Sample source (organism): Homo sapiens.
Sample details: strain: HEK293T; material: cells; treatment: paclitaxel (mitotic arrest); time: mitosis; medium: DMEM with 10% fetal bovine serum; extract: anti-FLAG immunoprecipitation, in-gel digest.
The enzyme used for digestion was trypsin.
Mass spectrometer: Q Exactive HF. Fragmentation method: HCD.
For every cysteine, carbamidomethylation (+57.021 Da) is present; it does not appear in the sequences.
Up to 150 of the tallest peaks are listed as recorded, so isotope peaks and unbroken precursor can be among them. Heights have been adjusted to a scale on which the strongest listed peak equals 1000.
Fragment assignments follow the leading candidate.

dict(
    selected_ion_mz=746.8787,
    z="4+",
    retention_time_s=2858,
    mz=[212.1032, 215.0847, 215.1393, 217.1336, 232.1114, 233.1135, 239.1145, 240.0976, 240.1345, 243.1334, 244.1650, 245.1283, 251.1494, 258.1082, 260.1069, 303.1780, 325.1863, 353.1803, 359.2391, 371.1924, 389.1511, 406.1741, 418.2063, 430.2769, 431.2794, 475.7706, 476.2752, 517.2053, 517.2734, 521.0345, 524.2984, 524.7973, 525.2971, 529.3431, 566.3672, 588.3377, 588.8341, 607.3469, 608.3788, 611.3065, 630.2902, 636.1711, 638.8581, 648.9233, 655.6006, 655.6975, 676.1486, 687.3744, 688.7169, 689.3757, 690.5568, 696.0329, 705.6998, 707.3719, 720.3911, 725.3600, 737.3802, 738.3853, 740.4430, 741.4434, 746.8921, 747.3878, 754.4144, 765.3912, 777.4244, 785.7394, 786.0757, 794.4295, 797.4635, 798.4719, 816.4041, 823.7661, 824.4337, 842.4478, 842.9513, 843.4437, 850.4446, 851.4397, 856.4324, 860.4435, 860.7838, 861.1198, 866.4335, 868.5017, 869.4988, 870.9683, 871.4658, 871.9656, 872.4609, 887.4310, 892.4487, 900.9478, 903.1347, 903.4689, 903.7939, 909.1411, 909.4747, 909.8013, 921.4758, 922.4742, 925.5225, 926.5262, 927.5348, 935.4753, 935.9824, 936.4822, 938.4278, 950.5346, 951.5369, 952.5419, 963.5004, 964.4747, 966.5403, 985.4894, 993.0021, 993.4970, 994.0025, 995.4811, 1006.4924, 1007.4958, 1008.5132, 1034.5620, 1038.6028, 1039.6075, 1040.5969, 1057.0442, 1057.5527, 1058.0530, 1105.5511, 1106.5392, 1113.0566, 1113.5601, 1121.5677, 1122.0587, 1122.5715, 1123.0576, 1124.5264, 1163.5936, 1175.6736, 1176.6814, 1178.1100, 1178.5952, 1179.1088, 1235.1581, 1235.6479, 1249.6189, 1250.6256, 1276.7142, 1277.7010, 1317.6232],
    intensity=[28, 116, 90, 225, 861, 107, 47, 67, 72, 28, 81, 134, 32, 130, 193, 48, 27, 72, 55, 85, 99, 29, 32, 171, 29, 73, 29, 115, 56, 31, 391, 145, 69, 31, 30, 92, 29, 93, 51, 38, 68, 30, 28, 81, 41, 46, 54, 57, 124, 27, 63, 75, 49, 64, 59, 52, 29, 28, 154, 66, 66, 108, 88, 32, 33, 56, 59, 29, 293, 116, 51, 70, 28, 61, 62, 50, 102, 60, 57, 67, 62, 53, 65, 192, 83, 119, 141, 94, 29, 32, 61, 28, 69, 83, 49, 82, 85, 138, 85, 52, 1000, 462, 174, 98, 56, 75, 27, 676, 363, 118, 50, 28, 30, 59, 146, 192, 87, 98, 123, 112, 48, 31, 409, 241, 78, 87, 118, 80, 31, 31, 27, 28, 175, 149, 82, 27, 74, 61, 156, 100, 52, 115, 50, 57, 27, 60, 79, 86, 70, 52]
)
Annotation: 359.2391 y3 | 430.2769 y4 | 529.3431 y5 | 740.4430 y7 | 797.4635 y8 | 868.5017 y9 | 925.5225 y10 | 1038.6028 y11 | 1175.6736 y12 | 588.3377 y12^2 | 1276.7142 y13 | 638.8581 y13^2 | 720.3911 y14^2 | 842.4478 y16^2 | 870.9683 y17^2 | 935.4753 y18^2 | 993.0021 y19^2 | 1057.0442 y20^2 | 1121.5677 y21^2 | 1178.1100 y22^2 | 785.7394 y22^3 | 909.1411 y25^3 | 260.1069 b2 | 389.1511 b3 | 517.2053 b4 | 630.2902 b5 | 1113.0566 y21-NH3^2 | 725.3600 b6-H2O | 232.1114 a2 | 212.1032 int(PN) | 215.1393 int(IE-CO) | 217.1336 int(PF-CO) | 239.1145 int(TH) | 240.0976 int(EQ-H2O) | 243.1334 int(IE) | 245.1283 int(PF) | 251.1494 int(HL) | 258.1082 int(EQ) | 353.1803 int(EQI-H2O) | 371.1924 int(EQI) | 233.1135 a2 iso1 | 431.2794 y4 iso1 | 588.8341 y12^2 iso1 | 741.4434 y7 iso1 | 786.0757 y22^3 iso1 | 798.4719 y8 iso1 | 842.9513 y16^2 iso1 | 869.4988 y9 iso1 | 871.4658 y17^2 iso1 | 871.9656 y17^2 iso2 | 872.4609 y17^2 iso3 | 909.4747 y25^3 iso1 | 909.8013 y25^3 iso2 | 926.5262 y10 iso1 | 927.5348 y10 iso2 | 935.9824 y18^2 iso1 | 936.4822 y18^2 iso2 | 993.4970 y19^2 iso1 | 994.0025 y19^2 iso2 | 1039.6075 y11 iso1 | 1057.5527 y20^2 iso1 | 1058.0530 y20^2 iso2 | 1113.5601 y21-NH3^2 iso1 | 1176.6814 y12 iso1
Possible peptides:
1. CVEQIIEKDEGPFYTHLGAGPNVAAIR, 99%
Mods: only the fixed ones
Precursor error: -0.2 ppm
Explained intensity: 57%
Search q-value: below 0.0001
Source protein: Methylcytosine dioxygenase TET2 (TET2, Q6N021)
Protein positions: 1135-1161
Protein's organism: Homo sapiens
Precursor neutral mass: 2983.486 Da